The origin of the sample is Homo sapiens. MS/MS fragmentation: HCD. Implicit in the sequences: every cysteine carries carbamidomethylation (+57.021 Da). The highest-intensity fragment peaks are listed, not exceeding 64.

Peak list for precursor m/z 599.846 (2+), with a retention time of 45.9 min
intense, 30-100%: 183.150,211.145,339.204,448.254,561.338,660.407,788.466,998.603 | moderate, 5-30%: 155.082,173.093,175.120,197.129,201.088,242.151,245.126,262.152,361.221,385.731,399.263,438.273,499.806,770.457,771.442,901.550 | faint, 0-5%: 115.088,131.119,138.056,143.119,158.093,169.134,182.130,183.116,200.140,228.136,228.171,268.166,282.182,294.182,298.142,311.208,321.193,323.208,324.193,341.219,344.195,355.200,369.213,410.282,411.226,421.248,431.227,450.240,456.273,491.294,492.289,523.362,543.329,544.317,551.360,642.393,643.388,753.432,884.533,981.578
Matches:
  AEPLQVLSVSR: 99%
Elemental formula: C52H91N15O17; Theoretical neutral mass: 1197.6717 Da
Annotated peaks: 175.120 = y1, 262.152 = y2, 361.221 = y3, 448.254 = y4, 561.338 = y5, 660.407 = y6, 788.466 = y7, 901.550 = y8, 998.603 = y9, 499.806 = y9(2+), 201.088 = b2, 298.142 = b3, 411.226 = b4, 158.093 = y1-NH3, 245.126 = y2-NH3, 344.195 = y3-NH3, 431.227 = y4-NH3, 543.329 = y5-H2O, 642.393 = y6-H2O, 770.457 = y7-H2O, 771.442 = y7-NH3, 385.731 = y7-H2O(2+), 981.578 = y9-NH3, 491.294 = y9-NH3(2+), 173.093 = a2, 183.150 = PL-CO internal, 200.140 = QV-CO internal, 211.145 = PL internal, 228.136 = QV internal, 242.151 = LQ internal, 339.204 = PLQ internal, 341.219 = LQV internal, 399.263 = VLSV internal, 438.273 = PLQV internal, 551.360 = PLQVL internal